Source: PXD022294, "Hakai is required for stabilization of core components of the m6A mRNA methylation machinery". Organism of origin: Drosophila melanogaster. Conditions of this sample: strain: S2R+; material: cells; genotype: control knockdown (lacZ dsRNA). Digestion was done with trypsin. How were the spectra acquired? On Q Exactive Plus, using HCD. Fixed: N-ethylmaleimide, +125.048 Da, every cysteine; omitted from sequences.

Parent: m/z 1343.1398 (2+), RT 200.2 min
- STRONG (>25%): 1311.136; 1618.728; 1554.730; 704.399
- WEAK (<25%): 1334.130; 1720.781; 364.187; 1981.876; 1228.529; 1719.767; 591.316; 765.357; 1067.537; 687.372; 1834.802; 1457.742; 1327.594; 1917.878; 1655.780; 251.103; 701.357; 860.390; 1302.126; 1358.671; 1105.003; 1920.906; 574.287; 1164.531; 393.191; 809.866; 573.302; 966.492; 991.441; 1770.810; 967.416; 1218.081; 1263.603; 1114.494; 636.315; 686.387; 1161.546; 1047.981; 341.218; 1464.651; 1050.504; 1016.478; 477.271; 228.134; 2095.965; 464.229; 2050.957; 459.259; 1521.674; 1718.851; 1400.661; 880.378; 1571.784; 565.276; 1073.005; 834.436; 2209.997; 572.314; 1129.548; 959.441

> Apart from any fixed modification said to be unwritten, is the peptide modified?
Yes, specifically oxidation on M23.

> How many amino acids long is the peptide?
24 residues long.

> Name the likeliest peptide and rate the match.
SYLLNIFDTPGHVNFSDEATAAM[Oxidation]R (99%)

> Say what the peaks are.
- 1311.136: parent-CH4SO++
- 1618.728: y(15)
- 1554.730: y(15)-CH4SO
- 704.399: b(6)
- 1334.130: parent-H2O++
- 1720.781: y(16) isotope
- 364.187: b(3)
- 1981.876: y(18)
- 1228.529: y(11)
- 1719.767: y(16)
- 591.316: b(5)
- 765.357: y(7)
- 1067.537: b(9)
- 687.372: b(6)-NH3
- 1834.802: y(17)
- 1457.742: b(13)
- 1327.594: y(12)
- 1917.878: y(18)-CH4SO
- 1655.780: y(16)-CH4SO
- 251.103: b(2)
- 701.357: y(7)-CH4SO
- 860.390: y(16)++
- 1358.671: b(12)
- 1105.003: y(20)++
- 1920.906: b(17)
- 574.287: b(5)-NH3
- 1164.531: y(11)-CH4SO
- 393.191: y(3)
- 809.866: y(15)++
- 573.302: b(5)-H2O
- 966.492: b(8)
- 991.441: y(18)++
- 1770.810: y(17)-CH4SO
- 967.416: y(9)
- 1218.081: y(22)++
- 1263.603: y(12)-CH4SO
- 636.315: y(6)
- 686.387: b(6)-H2O
- 1161.546: y(21)++
- 1047.981: y(19)++
- 341.218: int(LLN)
- 1464.651: y(13)
- 1050.504: b(9)-NH3
- 1016.478: b(18)-H2O++
- 477.271: b(4)
- 228.134: int(LN)
- 464.229: y(4)
- 459.259: b(4)-H2O
- 1521.674: y(14)
- 1718.851: b(15)
- 1400.661: y(13)-CH4SO
- 880.378: y(8)
- 1571.784: b(14)
- 565.276: y(5)
- 1073.005: y(20)-CH4SO++
- 834.436: b(7)-NH3
- 572.314: y(6)-CH4SO
- 1129.548: y(21)-CH4SO++
- 959.441: y(18)-CH4SO++

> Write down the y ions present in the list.
y3, y4, y5, y6, y7, y8, y9, y11, y12, y13, y14, y15, y16, y17, y18, y19, y20, y21 and y22.